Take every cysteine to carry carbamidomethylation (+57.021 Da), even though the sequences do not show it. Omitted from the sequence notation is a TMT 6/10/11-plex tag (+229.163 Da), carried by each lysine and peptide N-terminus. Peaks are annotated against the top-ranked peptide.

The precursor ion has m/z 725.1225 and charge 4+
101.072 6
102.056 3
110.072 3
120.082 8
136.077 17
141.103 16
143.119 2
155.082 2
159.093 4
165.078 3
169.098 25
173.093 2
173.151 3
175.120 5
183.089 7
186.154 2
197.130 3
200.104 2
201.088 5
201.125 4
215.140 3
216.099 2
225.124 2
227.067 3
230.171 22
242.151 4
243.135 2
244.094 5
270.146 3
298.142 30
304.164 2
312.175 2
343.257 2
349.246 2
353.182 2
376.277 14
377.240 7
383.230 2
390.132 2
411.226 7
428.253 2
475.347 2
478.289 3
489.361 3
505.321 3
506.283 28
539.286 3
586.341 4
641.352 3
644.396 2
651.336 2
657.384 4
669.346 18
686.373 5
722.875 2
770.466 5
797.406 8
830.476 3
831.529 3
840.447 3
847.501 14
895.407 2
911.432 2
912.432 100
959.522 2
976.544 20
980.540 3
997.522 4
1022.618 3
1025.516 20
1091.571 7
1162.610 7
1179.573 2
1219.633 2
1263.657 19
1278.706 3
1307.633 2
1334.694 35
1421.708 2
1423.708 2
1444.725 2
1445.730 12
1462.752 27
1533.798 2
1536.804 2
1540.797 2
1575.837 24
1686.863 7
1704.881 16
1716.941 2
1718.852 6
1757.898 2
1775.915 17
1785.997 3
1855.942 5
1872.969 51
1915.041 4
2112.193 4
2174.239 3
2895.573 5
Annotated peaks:
376.277 → y1
505.321 → y2
847.501 → y4
976.544 → y5
1091.571 → y6
1162.610 → y7
1263.657 → y8
1334.694 → y9
1462.752 → y10
1575.837 → y11
1704.881 → y12
1775.915 → y13
1872.969 → y14
377.240 → b1
506.283 → b2
669.346 → b3
797.406 → b4
912.432 → b5
1025.516 → b6
644.396 → y3-NH3
830.476 → y4-NH3
959.522 → y5-NH3
1445.730 → y10-NH3
722.875 → y10-H2O²⁺
1686.863 → y12-H2O
1757.898 → y13-H2O
1855.942 → y14-NH3
651.336 → b3-H2O
895.407 → b5-NH3
1718.852 → b13-NH3
349.246 → a1
478.289 → a2
641.352 → a3
997.522 → a6
141.103 → internal PA-CO
155.082 → internal AT-H2O
169.098 → internal PA
173.093 → internal AT
200.104 → internal QA
201.088 → internal AE
215.140 → internal EL-CO
216.099 → internal QD-CO
225.124 → internal EL-H2O
242.151 → internal LQ
243.135 → internal EL
244.094 → internal QD
298.142 → internal PAE
411.226 → internal IPAE
539.286 → internal PAELQ
101.072 → imm Q
102.056 → imm E
120.082 → imm F
136.077 → imm Y
159.093 → imm W
230.171 → whole tag
Rank 1: FEYQDIPAELQATADEWREK - secure, 99%
Modified residues: only the fixed ones
Elemental formula: C125[13C]8H199N29[15N]2O41
Explained intensity: 84%
Bonds covered: 18 of 19
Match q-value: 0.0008
Source protein: Elongation factor G (fusA, Q0K611)
Location: 202-221
Organism: Cupriavidus necator
Residues the ladder does not order: W17-R18

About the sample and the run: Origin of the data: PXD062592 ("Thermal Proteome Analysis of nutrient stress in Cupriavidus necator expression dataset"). Biological source: Cupriavidus necator H16. The sample: strain: H16; material: cells. Proteins were digested with trypsin. Spectra were acquired on Q Exactive. Where isotope peaks gave a fragment's charge, it was converted to its singly charged m/z.